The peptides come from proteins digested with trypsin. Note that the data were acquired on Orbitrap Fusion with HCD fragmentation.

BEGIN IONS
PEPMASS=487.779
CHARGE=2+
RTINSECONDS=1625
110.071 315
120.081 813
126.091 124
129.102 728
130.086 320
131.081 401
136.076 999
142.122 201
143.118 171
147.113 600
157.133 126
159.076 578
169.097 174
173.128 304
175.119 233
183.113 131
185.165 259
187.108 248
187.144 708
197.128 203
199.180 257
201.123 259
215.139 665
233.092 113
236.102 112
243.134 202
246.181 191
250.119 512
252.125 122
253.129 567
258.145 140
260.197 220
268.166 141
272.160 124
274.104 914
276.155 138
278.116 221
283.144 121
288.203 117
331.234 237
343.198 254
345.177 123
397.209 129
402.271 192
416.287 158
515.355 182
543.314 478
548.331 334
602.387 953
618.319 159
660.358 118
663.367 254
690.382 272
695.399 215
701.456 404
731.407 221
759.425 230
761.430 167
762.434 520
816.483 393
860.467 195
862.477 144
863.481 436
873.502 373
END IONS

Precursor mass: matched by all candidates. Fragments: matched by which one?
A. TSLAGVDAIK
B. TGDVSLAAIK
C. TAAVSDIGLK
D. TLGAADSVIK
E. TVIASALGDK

Answer: B
Matched ions (b and y): 4 for A, 11 for B, 4 for C, 6 for D and 4 for E.

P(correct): 0.99
Peaks accounted for: 602.387: y6; 274.104: b3; 129.102: y1-H2O; 147.113: y1; 159.076: b2; 701.456: y7; 131.081: a2; 816.483: y8; 873.502: y9; 130.086: y1-NH3; 343.198: internal SLAA; 331.234: y3; 260.197: y2; 402.271: y4; 515.355: y5; 272.160: internal SLA